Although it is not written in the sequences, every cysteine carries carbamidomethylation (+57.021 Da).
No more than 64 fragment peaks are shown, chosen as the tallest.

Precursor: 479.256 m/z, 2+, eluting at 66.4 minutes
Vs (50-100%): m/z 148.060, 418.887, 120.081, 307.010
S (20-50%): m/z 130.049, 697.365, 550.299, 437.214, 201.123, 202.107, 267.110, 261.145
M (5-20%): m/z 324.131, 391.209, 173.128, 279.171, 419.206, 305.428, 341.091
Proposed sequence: EHGLLFLE - almost certain, 98%
Mods: none
Elemental formula: C45H68N10O13
Backbone bonds with an ion: 6 of 7
Peptide ends: one end was not made by the enzyme
Order not fixed by the main ion series: E1-H2
Labelled peaks: immonium F at 120.081 | y1-H2O at 130.049 | y1 at 148.060 | y2 at 261.145 | b2 at 267.110 | b3 at 324.131 | b4-H2O at 419.206 | b4 at 437.214 | b5 at 550.299 | b6 at 697.365

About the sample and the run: Source species: Arabidopsis thaliana. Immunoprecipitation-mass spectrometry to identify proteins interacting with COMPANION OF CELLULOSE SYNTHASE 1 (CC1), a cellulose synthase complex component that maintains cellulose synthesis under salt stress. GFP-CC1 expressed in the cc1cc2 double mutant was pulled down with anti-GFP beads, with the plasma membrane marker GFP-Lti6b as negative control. Sample conditions: material: seedlings; time: 10 days growth; medium: liquid half-strength Murashige and Skoog with 1% sucrose; extract: microsomal fraction, anti-GFP immunoprecipitation. Proteolysis: trypsin. Fragment spectra were generated by HCD and measured on Q Exactive HF.